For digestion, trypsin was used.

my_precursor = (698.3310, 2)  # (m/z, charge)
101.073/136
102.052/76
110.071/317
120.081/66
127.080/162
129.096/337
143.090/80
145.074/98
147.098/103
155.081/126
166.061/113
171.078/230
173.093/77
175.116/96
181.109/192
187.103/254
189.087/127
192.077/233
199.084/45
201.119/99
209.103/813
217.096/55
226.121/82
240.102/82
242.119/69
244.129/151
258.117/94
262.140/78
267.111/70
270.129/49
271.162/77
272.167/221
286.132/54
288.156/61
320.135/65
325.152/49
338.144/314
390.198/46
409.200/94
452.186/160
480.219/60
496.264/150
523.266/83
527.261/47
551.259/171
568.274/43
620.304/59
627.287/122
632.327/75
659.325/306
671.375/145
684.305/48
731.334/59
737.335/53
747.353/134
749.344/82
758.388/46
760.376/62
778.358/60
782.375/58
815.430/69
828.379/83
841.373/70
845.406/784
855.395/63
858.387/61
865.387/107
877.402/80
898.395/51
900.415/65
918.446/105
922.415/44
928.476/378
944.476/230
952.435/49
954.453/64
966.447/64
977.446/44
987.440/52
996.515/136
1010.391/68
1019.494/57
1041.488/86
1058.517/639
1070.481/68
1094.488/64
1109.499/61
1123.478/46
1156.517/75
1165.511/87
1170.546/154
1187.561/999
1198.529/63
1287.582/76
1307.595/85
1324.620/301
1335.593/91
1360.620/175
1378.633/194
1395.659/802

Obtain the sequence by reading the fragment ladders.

In neutral form, the 2+ precursor at m/z 698.3310 has a mass of 1394.647 Da.

The y ions, taken from the C-terminus, build up from water plus a proton (19.018):
y1 175.116: +156.098 = R
y2 272.167: +97.051 = P
y4 496.264: +224.097 = perhaps H + S (order unknown)
y5 659.325: +163.061 = Y
y6 845.406: +186.081 = W
y7 944.476: +99.070 = V
y8 1058.517: +114.041 = N
y9 1187.561: +129.044 = E
y10 1324.620: +137.059 = H
Gap between the last y ion and the whole peptide (MH+): 71.03 = A

Reading the b ions from the N-terminus, with a proton (1.007) as the start:
b2 209.103: +208.096 = perhaps A + H (order unknown)
b3 338.144: +129.041 = E
b4 452.186: +114.042 = N
b5 551.259: +99.073 = V
b6 737.335: +186.076 = W
b8 987.440: +250.105 = perhaps S + Y (order unknown)
From the last b ion up to MH+ less water: 390.20 = an unassigned stretch

The complement of y 496.264 lies 87.04 from b 987.440: S
The complement of y 272.167 lies 137.06 from b 987.440: H

Assigned peptide AHENVWYSHPR, theoretical mass 1394.648 Da.

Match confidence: secure
Fragment assignments:
immonium H 110.071
y1+ 175.116
a2+ 181.109
b2+ 209.103
internal-HE 267.111
y2+ 272.167
b3-H2O+ 320.135
b3+ 338.144
b4+ 452.186
internal-HENV 480.219
y4+ 496.264
a5+ 523.266
b5+ 551.259
y5+ 659.325
b6+ 737.335
y6-NH3+ 828.379
y6+ 845.406
y7+ 944.476
b8+ 987.440
y8-NH3+ 1041.488
y8+ 1058.517
y9-NH3+ 1170.546
y9+ 1187.561
y10-NH3+ 1307.595
y10+ 1324.620
prec+ 1395.659